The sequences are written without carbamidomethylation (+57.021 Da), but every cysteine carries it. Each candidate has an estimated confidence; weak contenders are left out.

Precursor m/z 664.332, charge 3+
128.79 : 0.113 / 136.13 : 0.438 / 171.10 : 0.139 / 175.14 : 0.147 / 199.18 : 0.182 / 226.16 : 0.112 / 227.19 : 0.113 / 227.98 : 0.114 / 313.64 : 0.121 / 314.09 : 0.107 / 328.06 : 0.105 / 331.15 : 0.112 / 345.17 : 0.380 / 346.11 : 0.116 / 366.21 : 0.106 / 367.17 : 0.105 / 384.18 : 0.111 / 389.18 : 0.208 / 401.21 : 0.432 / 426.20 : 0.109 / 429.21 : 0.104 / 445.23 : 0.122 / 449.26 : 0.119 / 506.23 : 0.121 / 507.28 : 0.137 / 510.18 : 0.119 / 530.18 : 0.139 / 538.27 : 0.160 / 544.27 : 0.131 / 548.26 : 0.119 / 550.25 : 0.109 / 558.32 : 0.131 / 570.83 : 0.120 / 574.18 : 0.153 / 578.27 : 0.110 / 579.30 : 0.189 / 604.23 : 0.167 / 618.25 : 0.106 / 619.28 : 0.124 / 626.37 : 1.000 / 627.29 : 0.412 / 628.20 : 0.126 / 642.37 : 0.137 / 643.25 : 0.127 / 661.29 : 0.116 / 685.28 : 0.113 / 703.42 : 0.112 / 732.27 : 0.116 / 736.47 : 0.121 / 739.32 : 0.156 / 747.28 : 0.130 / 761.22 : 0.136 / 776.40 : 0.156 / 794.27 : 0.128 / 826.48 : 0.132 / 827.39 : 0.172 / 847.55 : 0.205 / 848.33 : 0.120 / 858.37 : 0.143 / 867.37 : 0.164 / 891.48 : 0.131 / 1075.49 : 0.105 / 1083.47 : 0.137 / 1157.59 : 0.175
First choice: ILSLM(+15.99)DEVDGYIPQPER - 90%
Molecular formula: C87H139N21O30S
Monoisotopic mass: 1989.9717 Da
Matched intensity: 31%
Bonds covered: 7 of 16
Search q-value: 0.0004
Organism: Trichodesmium erythraeum
Assignments:
175.14 → y1
401.21 → y3
626.37 → y5
739.32 → y6
227.19 → b2
314.09 → b3
574.18 → b5
384.18 → y3-NH3
199.18 → a2
136.13 → imm. Y
627.29 → y5 isotope

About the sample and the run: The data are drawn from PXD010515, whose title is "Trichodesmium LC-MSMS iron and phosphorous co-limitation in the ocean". Sample organism: Trichodesmium erythraeum IMS101. Recorded for this sample: strain: IMS101. The protein sample was treated with trypsin for digestion. Analysis was carried out on Orbitrap Fusion. Fragments were measured at unit resolution, so match them within 0.5 m/z.